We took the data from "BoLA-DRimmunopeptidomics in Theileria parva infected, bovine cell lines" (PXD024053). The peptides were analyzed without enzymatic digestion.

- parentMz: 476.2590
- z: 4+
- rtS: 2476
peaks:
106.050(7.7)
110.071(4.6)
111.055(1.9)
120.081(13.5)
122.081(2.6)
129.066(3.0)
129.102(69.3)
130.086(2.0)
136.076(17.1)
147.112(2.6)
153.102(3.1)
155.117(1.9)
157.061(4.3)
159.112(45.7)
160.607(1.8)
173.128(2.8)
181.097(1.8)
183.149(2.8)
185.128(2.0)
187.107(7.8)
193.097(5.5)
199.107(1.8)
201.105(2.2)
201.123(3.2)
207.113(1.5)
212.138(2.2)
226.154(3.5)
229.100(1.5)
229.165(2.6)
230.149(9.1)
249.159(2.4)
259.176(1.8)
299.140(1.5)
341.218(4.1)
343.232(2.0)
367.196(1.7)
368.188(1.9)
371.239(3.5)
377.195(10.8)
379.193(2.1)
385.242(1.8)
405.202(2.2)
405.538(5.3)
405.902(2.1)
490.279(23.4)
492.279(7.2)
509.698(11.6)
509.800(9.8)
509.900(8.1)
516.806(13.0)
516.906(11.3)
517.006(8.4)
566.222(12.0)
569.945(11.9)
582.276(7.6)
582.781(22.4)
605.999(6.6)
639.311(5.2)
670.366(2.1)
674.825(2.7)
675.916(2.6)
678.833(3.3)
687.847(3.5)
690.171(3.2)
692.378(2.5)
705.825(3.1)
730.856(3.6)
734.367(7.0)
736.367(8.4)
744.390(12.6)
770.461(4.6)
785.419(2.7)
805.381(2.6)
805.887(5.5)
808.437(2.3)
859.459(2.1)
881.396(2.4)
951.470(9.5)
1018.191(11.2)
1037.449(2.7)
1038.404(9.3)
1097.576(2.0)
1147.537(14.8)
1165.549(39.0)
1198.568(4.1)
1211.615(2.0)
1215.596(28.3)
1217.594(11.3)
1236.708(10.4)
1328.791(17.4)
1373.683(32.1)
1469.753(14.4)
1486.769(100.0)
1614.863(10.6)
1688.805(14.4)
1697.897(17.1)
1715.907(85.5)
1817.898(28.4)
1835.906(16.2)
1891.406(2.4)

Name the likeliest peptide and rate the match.
#1 SVTKIYNYYKKFGYK, probability 0.95

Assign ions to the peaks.
y1 +K = 147.112, y3 +GY = 367.196, y6 +KKF = 770.461, y10 = 1373.683, y11 +I = 1486.769, y12 +K = 1614.863, y13 +T = 1715.907, b2 +SV = 187.107, y1-H2O = 129.102, y1-NH3 = 130.086, y10-NH3++ = 678.833, y11-NH3 = 1469.753, y13-H2O = 1697.897, a2 = 159.112, internal TKI = 343.232, imm F = 120.081, imm Y = 136.076

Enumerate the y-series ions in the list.
y1, y3, y6, y10, y11, y12 and y13.

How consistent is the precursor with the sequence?
With a calculated m/z of 476.2595, the error comes to -1.0 ppm.

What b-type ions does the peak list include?
b2.

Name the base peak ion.
The m/z 1486.769 peak is y11, meaning the last 11 residues (IYNYYKKFGYK), charge 1+.